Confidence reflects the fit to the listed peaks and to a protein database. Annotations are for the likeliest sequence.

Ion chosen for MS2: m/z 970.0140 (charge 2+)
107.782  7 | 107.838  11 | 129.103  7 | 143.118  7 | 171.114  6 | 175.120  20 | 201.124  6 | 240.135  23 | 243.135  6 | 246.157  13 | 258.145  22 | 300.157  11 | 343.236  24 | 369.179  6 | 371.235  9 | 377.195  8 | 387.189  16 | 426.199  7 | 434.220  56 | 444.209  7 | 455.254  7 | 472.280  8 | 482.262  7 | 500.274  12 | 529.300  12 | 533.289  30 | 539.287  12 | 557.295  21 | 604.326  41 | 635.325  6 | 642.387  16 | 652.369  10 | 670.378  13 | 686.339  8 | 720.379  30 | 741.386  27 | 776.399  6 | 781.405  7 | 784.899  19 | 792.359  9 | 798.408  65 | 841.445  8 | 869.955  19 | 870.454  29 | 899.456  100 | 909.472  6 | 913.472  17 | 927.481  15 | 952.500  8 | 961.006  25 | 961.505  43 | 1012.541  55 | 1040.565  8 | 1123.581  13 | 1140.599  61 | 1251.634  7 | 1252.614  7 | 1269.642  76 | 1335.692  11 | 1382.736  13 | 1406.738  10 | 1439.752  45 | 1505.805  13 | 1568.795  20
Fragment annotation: internal-GL-CO at 143.118, internal-GL at 171.114, y1 at 175.120, b2 at 201.124, b3-H2O at 240.135, internal-LE at 243.135, y2 at 246.157, b3 at 258.145, internal-GLE at 300.157, a4 at 343.236, b4 at 371.235, y3 at 377.195, internal-SGLE at 387.189, y4 at 434.220, a5 at 472.280, b5-H2O at 482.262, b5 at 500.274, a6 at 529.300, y5 at 533.289, b6-H2O at 539.287, b6 at 557.295, y6 at 604.326, y12++ at 635.325, a7 at 642.387, b7-H2O at 652.369, b7 at 670.378, y14++ at 720.379, y7 at 741.386, b8-H2O at 781.405, y15++ at 784.899, y8 at 798.408, y16++ at 841.445, y17++ at 869.955, y17++ isotope at 870.454, y9 at 899.456, b9-H2O at 909.472, y18++ at 913.472, b9 at 927.481, parent-H2O++ at 961.006, parent-NH3++ at 961.505, y10 at 1012.541, b10 at 1040.565, y11 at 1140.599, y12-H2O at 1251.634, y12-NH3 at 1252.614, y12 at 1269.642, b13 at 1335.692, y13 at 1382.736, b14 at 1406.738, y14 at 1439.752, b15 at 1505.805, y15 at 1568.795
Assignment: LSGLEGLEQLTGHAVGMAR 99%
Modifications: none
Share of listed intensity explained: 92%
Bonds covered: 18 of 18
Protein's organism: Nitratidesulfovibrio vulgaris
Observed mass: 1938.013 Da
Order not shown by the fragments: none

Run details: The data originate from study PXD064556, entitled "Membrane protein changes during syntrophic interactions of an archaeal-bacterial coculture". The study covers Nitratidesulfovibrio vulgaris str. Hildenborough and Methanococcus maripaludis S2. Recorded for this sample: material: whole cells; medium: CCMA medium, anaerobic, 37 °C; time: stationary phase. Protein digestion was performed with trypsin. Tandem mass spectra were obtained on Orbitrap Exploris 480 by means of HCD fragmentation.